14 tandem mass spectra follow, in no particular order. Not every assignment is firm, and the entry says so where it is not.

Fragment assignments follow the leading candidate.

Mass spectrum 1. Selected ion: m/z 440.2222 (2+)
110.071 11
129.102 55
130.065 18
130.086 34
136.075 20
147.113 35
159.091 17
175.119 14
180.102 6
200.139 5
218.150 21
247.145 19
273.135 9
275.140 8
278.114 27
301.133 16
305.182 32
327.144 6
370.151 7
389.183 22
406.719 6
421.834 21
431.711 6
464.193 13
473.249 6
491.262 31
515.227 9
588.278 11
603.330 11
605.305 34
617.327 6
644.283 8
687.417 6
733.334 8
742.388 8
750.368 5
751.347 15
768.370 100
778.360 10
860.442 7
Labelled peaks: none
Suggested sequence: no confident match

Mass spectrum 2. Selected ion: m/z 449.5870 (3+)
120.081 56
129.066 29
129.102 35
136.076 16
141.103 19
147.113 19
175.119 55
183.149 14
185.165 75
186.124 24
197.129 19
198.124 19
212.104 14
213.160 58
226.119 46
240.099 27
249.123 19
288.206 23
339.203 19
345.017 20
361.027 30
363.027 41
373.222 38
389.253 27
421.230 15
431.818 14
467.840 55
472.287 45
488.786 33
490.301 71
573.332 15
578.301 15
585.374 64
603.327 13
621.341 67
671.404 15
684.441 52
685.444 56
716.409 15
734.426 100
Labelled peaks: 175.119 is y1 +R, 288.206 is y2 +L, 389.253 is y3 +T, 490.301 is y4 +T, 621.341 is y5 +M, 734.426 is y6 +L, 488.786 is y8(2+) +GK[+57.0215], 186.124 is y3-18(2+), 472.287 is y4-18, 603.327 is y5-18, 716.409 is y6-18, 240.099 is b2-18
Suggested sequence: EQLGK[+57.0215]LMTTLR
Confidence: favoured

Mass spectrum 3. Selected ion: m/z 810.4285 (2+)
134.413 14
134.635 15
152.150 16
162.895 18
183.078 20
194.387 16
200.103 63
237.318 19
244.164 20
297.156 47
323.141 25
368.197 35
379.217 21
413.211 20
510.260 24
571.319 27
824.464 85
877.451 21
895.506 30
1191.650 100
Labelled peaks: 244.164 is y2 +PK, 571.319 is y6, 824.464 is y8 +PK[+27.9949], 895.506 is y9 +A, 1191.650 is y12 +PAQ, 200.103 is b2 +AQ, 183.078 is b2-17, 297.156 is internal PAQ, 413.211 is internal K[+27.9949]GAQ
Suggested sequence: AQASAPAQAPK[+27.9949]GAQAPK
Confidence: uncertain

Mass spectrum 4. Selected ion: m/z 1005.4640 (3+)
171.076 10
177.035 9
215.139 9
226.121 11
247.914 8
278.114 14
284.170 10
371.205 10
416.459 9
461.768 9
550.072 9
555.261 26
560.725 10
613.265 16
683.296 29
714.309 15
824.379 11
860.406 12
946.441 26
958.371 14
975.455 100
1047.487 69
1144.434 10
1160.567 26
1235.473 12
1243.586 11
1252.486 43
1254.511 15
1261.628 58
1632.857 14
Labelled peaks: 284.170 is y2 +HK, 371.205 is y3 +S, 946.441 is y8, 1047.487 is y9 +T, 1160.567 is y10 +L, 1261.628 is y11 +T, 714.309 is b7, 1252.486 is b11, 1243.586 is y11-18, 958.371 is b9-17, 1235.473 is b11-17, 171.076 is internal ST[-18.0106], 215.139 is internal TL, 226.121 is internal PQ, 278.114 is internal YN
Suggested sequence: TPQNSADC[+57.0215]TYNLSSTLTLTST[-18.0106]QYNSHK
Confidence: outside chance
Alternatives: TPQNSADC[+57.0215]TYNLSSTLTLTS[-18.0106]TQYNSHK (outside chance)
The peaks do not settle the modification site.

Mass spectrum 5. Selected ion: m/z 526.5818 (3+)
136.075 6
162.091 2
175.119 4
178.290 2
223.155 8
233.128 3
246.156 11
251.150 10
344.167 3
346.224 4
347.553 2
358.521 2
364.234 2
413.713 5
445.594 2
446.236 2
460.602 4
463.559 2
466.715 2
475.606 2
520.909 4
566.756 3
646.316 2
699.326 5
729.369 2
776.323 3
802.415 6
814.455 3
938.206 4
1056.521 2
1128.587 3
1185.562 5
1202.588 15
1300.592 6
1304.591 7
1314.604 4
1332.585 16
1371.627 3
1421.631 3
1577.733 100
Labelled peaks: 175.119 is y1 +R, 246.156 is y2 +A, 446.236 is y4 +AE, 646.316 is y6 +AE, 802.415 is y7 +R, 1202.588 is y10 +ERD, 463.559 is y12(3+) +AD, 776.323 is b6, 466.715 is b7(2+) +R, 566.756 is b9(2+) +AE, 1332.585 is b11 +AE, 1056.521 is y9-17, 1185.562 is y10-17, 1300.592 is y11-17, 1371.627 is y12-17, 162.091 is a1, 233.128 is a2, 1304.591 is a11, 520.909 is prec-17(3+), 1577.733 is prec, 136.075 is imm Y
Suggested sequence: [+26.0157]-YADERDRAEAEAR
Confidence: probable

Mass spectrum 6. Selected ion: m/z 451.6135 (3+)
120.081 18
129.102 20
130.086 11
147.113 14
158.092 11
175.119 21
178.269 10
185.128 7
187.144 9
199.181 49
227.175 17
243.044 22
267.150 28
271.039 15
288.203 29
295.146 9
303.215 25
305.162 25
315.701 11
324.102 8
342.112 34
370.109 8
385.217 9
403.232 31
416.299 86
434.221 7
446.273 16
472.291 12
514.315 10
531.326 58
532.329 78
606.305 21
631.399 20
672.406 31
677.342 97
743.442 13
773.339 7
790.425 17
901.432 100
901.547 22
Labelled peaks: 147.113 is y1 +K, 227.175 is b2 +LL, 129.102 is y1-18, 130.086 is y1-17, 199.181 is a2
Suggested sequence: LLASTLVHSVK[+57.0215]K
Confidence: outside chance
Alternatives: LLASTLVH[+57.0215]SVKK (outside chance)
The peaks do not settle the modification site.

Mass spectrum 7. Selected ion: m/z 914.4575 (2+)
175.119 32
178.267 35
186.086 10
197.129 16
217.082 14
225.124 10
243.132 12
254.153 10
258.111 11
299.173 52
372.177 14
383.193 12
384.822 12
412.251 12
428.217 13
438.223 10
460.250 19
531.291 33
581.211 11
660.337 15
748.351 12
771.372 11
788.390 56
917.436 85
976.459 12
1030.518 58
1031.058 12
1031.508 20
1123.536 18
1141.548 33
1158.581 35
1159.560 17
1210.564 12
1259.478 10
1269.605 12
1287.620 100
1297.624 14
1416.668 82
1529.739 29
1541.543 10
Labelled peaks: 175.119 is y1 +R, 460.250 is y3 +K[+27.9949]E, 531.291 is y4 +A, 660.337 is y5 +E, 788.390 is y6 +Q, 917.436 is y7 +E, 1030.518 is y8 +L, 1158.581 is y9 +Q, 1287.620 is y10 +E, 1416.668 is y11 +E, 1529.739 is y12 +L, 299.173 is b3 +IGQ, 412.251 is b4 +L, 1297.624 is b11, 771.372 is y6-17, 1141.548 is y9-17, 1269.605 is y10-18, 186.086 is internal GQ, 258.111 is internal EQ, 372.177 is internal LEE, 428.217 is internal GQLE
Suggested sequence: IGQLEEQLEQEAK[+27.9949]ER
Confidence: probable

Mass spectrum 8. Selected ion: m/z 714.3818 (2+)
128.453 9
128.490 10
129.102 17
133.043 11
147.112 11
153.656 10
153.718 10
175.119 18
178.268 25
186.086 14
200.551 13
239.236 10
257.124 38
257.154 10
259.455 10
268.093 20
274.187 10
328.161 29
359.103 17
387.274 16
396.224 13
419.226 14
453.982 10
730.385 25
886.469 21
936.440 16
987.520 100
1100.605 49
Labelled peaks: 175.119 is y1 +R, 274.187 is y2 +V, 387.274 is y3 +L, 730.385 is y6 +NND, 886.469 is y7 +K[+27.9949], 987.520 is y8 +T, 1100.605 is y9 +I, 257.124 is b3 +AAN, 328.161 is b4 +A, 186.086 is internal AN
Suggested sequence: AANAITK[+27.9949]NNDLVR
Confidence: probable

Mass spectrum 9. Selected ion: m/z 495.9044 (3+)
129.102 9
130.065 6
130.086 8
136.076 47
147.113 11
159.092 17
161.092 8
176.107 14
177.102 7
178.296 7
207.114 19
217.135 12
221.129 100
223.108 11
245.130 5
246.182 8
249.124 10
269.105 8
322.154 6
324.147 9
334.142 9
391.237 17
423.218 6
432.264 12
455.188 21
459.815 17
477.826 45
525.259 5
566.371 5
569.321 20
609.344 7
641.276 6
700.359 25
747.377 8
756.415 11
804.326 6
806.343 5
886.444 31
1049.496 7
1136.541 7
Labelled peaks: 147.113 is y1 +K, 246.182 is y2 +V, 432.264 is y3 +W, 569.321 is y4 +H, 700.359 is y5 +M, 886.444 is y6 +W, 1049.496 is y7 +Y, 525.259 is y7(2+), 1136.541 is y8 +S, 249.124 is b2 +TF, 129.102 is y1-18, 130.086 is y1-17, 221.129 is a2, 269.105 is internal MH, 324.147 is internal HW, 423.218 is internal HWV, 455.188 is internal WMH, 136.076 is imm Y, 159.092 is imm W
Suggested sequence: TFTSYWMHWVK
Confidence: secure

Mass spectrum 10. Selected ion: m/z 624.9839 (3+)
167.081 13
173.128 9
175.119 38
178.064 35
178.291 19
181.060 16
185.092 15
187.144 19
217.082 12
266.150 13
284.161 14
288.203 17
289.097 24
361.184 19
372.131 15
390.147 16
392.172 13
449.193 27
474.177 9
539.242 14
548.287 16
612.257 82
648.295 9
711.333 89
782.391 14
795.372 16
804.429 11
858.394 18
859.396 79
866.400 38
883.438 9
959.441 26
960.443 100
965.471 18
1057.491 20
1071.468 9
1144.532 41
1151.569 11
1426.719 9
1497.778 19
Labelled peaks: 175.119 is y1 +R, 288.203 is y2 +L, 548.287 is y4 +ME, 782.391 is y6 +AY, 883.438 is y7 +T, 1057.491 is y9 +SS, 1144.532 is y10 +S, 866.400 is y7-17
Suggested sequence: ATLTVDKSSSTAYMELR
Confidence: probable
Alternatives: ATLTVDKSSSATYMELR (outside chance)
The fragments do not clearly separate these candidates.

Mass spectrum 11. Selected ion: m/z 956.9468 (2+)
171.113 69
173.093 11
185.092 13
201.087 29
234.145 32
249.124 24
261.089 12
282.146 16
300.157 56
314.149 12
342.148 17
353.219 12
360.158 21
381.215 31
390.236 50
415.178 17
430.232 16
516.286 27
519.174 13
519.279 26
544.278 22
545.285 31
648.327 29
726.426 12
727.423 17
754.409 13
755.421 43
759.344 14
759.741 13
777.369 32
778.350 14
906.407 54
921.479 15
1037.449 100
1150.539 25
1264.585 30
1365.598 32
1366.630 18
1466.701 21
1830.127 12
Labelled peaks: 234.145 is y2 +SK, 390.236 is y3 +K[+27.9949], 519.279 is y4 +E, 648.327 is y5 +E, 777.369 is y6 +E, 906.407 is y7 +E, 1037.449 is y8 +M, 1150.539 is y9 +L, 1264.585 is y10 +N, 171.113 is b2 +VA, 300.157 is b3 +E, 282.146 is b3-18, 173.093 is internal AE-28, 201.087 is internal AE, 249.124 is internal FT, 261.089 is internal ME, 430.232 is internal TTNL, 519.174 is internal MEEE
Suggested sequence: VAEFTTNLMEEEEK[+27.9949]SK
Confidence: probable

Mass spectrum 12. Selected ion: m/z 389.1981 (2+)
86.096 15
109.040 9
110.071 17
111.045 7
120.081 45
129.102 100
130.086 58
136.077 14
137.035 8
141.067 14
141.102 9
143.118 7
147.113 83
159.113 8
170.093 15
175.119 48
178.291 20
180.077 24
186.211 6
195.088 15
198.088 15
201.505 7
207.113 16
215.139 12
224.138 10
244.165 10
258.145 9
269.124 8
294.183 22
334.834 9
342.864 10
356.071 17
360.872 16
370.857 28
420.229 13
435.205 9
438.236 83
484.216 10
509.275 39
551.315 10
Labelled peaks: 147.113 is y1 +K, 294.183 is y2 +F, 438.236 is y4 +GS, 509.275 is y5 +A, 141.067 is b2 +GT[-18.0106], 198.088 is b3 +G, 269.124 is b4 +A, 484.216 is b7 +AGS, 129.102 is y1-18, 130.086 is y1-17, 420.229 is y4-18, 180.077 is b3-18, 170.093 is a3, 120.081 is imm F
Suggested sequence: GT[-18.0106]GAAGSFK
Confidence: probable

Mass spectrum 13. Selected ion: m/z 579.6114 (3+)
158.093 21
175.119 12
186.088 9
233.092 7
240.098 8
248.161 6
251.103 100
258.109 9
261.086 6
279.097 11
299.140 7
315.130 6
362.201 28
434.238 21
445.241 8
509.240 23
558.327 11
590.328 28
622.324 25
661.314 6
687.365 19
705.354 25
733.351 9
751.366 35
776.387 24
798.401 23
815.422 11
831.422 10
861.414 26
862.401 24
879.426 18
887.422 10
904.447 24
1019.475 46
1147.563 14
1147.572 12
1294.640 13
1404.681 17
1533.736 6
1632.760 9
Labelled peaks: 175.119 is y1 +R, 434.238 is y4 +AST, 590.328 is y5 +K[+27.9949], 705.354 is y6 +D, 776.387 is y7 +A, 904.447 is y8 +Q, 1019.475 is y9 +D, 1147.572 is y10 +K, 1294.640 is y11 +F, 186.088 is b2 +NA, 315.130 is b3 +E, 887.422 is y8-17, 1404.681 is y12-18, 1533.736 is y13-18, 158.093 is a2
Suggested sequence: NAEQFKDQADK[+27.9949]ASTR
Confidence: probable

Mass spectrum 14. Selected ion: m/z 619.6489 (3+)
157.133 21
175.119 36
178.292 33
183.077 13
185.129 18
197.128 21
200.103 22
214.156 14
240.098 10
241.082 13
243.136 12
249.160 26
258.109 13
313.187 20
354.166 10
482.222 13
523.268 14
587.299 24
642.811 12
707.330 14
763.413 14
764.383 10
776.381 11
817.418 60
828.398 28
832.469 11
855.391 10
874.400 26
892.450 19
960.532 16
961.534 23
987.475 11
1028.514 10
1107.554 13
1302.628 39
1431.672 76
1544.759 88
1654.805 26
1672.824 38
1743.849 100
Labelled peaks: 817.418 is y6, 523.268 is y8(2+) +VE, 587.299 is y9(2+) +Q, 1302.628 is y10 +E, 1431.672 is y11 +E, 1544.759 is y12 +L, 1672.824 is y13 +Q, 1743.849 is y14 +A, 185.129 is b2 +IA, 313.187 is b3 +Q, 642.811 is y10-18(2+), 707.330 is y11-18(2+), 1654.805 is y13-18, 828.398 is y13-17(2+), 157.133 is a2, 200.103 is internal AQ, 240.098 is internal EQ-18, 243.136 is internal LE, 258.109 is internal EQ
Suggested sequence: IAQLEEQVEQEARE[+57.0215]K
Confidence: outside chance
Alternatives: IAQLEEQVEQE[+57.0215]AREK (outside chance); IAQLEEQVEQEAREK[+57.0215] (outside chance)
The peaks do not settle the modification site.

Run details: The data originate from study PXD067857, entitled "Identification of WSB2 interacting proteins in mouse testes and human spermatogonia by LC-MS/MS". Species in the dataset: Homo sapiens and Mus musculus. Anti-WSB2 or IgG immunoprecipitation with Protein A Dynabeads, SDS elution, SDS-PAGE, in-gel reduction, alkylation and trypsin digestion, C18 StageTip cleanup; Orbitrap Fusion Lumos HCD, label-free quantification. Sample details: material: testis lysate; treatment: control IgG pull-down. The proteins had been digested by trypsin. Mass spectrometer: Orbitrap Fusion Lumos. Processing: isotope clusters collapsed and converted to charge 1; other peaks left as measured.